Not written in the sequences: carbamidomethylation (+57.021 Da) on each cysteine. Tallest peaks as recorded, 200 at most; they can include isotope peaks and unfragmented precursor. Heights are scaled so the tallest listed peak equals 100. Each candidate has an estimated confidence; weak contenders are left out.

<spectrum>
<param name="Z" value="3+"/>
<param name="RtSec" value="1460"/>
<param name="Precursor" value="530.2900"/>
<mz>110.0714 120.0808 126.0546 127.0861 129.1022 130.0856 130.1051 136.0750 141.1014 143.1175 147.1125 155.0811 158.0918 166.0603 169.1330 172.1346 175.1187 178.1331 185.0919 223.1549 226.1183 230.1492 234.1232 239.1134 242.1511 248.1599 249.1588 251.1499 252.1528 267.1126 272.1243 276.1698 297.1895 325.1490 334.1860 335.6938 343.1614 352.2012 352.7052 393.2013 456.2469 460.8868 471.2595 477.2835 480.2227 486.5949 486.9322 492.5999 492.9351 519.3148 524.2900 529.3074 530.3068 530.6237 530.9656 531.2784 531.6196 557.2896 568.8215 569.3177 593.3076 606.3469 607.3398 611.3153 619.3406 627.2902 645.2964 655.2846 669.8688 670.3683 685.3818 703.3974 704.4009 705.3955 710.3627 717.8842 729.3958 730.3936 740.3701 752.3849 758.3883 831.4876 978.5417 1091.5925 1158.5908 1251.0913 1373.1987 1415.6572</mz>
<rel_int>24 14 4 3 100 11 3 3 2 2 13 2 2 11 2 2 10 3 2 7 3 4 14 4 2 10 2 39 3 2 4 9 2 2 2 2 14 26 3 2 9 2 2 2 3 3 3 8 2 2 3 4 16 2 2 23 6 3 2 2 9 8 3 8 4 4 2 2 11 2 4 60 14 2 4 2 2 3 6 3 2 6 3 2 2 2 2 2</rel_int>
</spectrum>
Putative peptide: LHTTSAFKPSSAITK
Match confidence: fairly high
Alternative assignments: -
Molecular formula: C71H117N19O22; Monoisotopic mass: 1587.8621 Da; Bond coverage: 11 of 14; Source protein: Versican core protein (VCAN, P13611); Protein positions: 1217-1231; Measured neutral mass: 1587.848 Da; Order not shown by the fragments: S5-A6, S11-I13
Peak annotations:
m/z 110.0714: Imm-H
m/z 120.0808: Imm-F
m/z 129.1022: y1-H2O
m/z 130.0856: y1-NH3
m/z 130.1051: y1-H2O M+1
m/z 147.1125: y1
m/z 185.0919: internal-PS
m/z 223.1549: a2
m/z 230.1492: y2-H2O
m/z 239.1134: internal-HT
m/z 248.1599: y2
m/z 251.1499: b2
m/z 252.1528: b2 M+1
m/z 272.1243: internal-PSS
m/z 276.1698: internal-FK
m/z 334.1860: b3-H2O
m/z 343.1614: internal-PSSA
m/z 352.2012: b3
m/z 456.2469: internal-PSSAI
m/z 492.5999: y14+++
m/z 492.9351: y14+++ M+1
m/z 519.3148: y5
m/z 524.2900: prec-H2O+++
m/z 557.2896: internal-PSSAIT
m/z 568.8215: y11++
m/z 569.3177: y11++ M+1
m/z 593.3076: b6-H2O
m/z 606.3469: y6
m/z 611.3153: b6
m/z 619.3406: y12++
m/z 669.8688: y13++
m/z 670.3683: y13++ M+1
m/z 685.3818: y7-H2O
m/z 703.3974: y7
m/z 704.4009: y7 M+1
m/z 729.3958: y14-H2O++
m/z 730.3936: a7
m/z 740.3701: b7-H2O
m/z 758.3883: b7
m/z 831.4876: y8

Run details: This sample is of Homo sapiens origin. Experimental condition: material: saphenous vein tissue; clinical group: normal saphenous vein; extract: 4 M guanidine hydrochloride extract. For digestion, trypsin was used. Fragment ions were generated by HCD.